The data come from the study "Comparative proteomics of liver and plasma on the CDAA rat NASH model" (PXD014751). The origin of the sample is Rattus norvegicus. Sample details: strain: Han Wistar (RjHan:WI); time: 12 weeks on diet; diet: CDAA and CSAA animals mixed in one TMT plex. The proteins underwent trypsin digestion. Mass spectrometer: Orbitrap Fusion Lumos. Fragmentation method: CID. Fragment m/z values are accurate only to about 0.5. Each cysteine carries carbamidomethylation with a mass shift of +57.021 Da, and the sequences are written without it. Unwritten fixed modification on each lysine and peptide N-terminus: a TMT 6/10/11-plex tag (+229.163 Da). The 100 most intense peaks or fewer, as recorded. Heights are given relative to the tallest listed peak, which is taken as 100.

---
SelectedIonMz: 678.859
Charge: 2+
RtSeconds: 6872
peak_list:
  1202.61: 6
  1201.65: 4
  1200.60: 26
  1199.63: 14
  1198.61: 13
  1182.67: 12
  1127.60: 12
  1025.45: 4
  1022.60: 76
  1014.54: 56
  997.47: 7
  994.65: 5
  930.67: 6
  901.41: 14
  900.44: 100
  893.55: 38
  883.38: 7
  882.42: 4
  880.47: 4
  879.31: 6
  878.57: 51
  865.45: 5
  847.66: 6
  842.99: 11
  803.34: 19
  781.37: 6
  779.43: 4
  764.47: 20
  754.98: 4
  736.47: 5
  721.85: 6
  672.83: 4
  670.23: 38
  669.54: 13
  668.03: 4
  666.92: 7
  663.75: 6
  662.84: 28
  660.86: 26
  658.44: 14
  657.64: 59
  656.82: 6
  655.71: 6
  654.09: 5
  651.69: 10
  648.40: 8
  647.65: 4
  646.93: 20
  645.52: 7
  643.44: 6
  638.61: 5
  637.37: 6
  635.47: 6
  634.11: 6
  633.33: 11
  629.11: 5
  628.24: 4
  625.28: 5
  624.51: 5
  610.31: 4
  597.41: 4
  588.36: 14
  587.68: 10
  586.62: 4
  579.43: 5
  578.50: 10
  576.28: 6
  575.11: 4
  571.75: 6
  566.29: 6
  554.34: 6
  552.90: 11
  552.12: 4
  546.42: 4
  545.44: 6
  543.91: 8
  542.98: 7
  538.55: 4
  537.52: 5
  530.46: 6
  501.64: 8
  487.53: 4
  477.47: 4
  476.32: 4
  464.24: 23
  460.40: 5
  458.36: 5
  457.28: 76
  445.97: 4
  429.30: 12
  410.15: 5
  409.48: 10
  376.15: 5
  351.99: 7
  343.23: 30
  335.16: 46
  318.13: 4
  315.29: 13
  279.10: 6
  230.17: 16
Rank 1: LNPPIEECR (confidence 0.99)
Modifications: only the fixed ones
Molecular formula: C55[13C]4H98N15[15N]O18S
Theoretical neutral mass: 1355.7070 Da
Explained intensity: 48%
Bond coverage: 7 of 8
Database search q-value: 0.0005
Neutral mass: 1355.703 Da
Cleavage: one end was not made by the enzyme
Residues the ladder does not order: P4-I5
Ions assigned:
y2	335.16
y3	464.24
y6	803.34
y7	900.44
y8	1014.54
b1	343.23
b2	457.28
b3	554.34
b5	764.47
b6	893.55
b7	1022.60
b8	1182.67
y2-NH3	318.13
y4-NH3	576.28
y7-H2O	882.42
y7-NH3	883.38
y8-NH3	997.47
b4-H2O	633.33
a1	315.29
a2	429.30
a5	736.47
prec-H2O++	670.23
b2 iso1	458.36
y7 iso1	901.41